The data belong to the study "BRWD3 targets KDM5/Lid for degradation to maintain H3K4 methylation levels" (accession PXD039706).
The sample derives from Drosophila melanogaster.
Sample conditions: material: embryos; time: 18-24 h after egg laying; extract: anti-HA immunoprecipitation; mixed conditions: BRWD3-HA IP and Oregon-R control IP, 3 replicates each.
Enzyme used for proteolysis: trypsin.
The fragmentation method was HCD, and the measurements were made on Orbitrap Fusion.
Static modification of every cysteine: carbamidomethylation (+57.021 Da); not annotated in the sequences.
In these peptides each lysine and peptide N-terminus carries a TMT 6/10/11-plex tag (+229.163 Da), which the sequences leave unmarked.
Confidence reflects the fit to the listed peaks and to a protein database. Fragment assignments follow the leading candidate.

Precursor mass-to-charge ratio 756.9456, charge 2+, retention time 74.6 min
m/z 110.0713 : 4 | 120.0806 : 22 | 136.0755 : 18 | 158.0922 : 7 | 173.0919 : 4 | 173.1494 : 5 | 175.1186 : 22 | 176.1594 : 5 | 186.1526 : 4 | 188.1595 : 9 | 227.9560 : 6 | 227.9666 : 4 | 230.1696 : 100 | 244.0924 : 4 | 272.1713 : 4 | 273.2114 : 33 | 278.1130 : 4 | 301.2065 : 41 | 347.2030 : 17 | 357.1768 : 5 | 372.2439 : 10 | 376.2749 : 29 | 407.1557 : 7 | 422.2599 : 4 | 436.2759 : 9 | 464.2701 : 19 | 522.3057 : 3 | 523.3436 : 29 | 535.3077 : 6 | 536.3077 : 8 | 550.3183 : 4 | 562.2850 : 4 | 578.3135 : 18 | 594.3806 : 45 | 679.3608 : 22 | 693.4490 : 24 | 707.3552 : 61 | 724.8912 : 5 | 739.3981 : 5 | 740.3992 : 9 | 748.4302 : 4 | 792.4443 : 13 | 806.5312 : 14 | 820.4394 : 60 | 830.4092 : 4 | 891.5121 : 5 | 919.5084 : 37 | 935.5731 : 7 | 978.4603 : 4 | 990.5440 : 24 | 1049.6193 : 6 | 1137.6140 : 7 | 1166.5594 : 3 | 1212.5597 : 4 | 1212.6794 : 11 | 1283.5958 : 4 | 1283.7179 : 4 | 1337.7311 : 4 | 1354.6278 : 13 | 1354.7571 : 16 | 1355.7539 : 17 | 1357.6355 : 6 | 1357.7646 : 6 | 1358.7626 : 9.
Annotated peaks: y_1 376.2749 | y_2 523.3436 | y_3 594.3806 | y_4 693.4490 | y_5 806.5312 | y_6 935.5731 | y_7 1049.6193 | y_8 1212.6794 | b_1 301.2065 | b_2 464.2701 | b_3 578.3135 | b_4 707.3552 | b_5 820.4394 | b_6 919.5084 | b_7 990.5440 | b_8 1137.6140 | a_1 273.2114 | a_2 436.2759 | a_3 550.3183 | a_4 679.3608 | a_5 792.4443 | a_6 891.5121 | precursor-NH3²⁺ 748.4302 | int(NE) 244.0924 | int(YN) 278.1130 | int(NEL) 357.1768 | int(YNE) 407.1557 | imm(F) 120.0806 | imm(Y) 136.0755 | cleaved tag 230.1696
Sequence: AYNELVAFK
Match probability: 0.99
Mods: only the fixed ones | Chemical formula: C66[13C]8H115N13[15N]2O18 | Calculated mass: 1511.8754 Da | Precursor mass error: +0.9 ppm | Source protein: Chaperonin containing TCP1 subunit 6 (CCT6, Q9VXQ5) | Location: 420-428 | Protein's organism: Drosophila melanogaster